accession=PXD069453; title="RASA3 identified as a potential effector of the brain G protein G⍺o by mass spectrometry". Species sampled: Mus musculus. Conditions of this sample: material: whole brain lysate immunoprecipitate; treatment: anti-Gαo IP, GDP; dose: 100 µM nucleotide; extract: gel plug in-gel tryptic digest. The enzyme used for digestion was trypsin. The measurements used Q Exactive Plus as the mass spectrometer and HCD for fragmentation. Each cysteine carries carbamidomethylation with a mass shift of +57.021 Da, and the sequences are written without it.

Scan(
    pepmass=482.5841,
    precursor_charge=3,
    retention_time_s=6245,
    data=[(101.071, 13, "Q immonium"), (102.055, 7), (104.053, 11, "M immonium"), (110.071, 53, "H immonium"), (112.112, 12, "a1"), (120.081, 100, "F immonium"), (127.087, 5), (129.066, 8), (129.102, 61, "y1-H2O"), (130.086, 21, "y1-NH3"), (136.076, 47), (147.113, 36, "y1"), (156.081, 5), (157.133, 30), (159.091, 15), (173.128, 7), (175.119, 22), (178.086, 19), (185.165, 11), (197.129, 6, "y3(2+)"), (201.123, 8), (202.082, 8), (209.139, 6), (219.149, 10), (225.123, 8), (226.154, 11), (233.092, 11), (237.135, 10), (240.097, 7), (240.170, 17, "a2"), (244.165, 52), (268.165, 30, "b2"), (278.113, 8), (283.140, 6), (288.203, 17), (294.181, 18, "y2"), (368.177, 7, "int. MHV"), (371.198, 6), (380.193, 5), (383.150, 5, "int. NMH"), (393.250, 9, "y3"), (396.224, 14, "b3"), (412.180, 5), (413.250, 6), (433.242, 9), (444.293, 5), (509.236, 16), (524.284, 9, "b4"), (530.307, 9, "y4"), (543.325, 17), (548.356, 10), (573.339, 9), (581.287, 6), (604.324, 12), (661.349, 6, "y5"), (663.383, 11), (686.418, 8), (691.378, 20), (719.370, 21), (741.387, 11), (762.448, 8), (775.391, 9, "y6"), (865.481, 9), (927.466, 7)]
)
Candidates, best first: {"(+26)-LQQQFNMHVFK": "90%"}
Mods: an acetaldehyde adduct on the N-terminus; Backbone bonds with an ion: 9 of 10; Measured neutral mass: 1444.730 Da; Residues whose order the peaks leave open: L1-Q2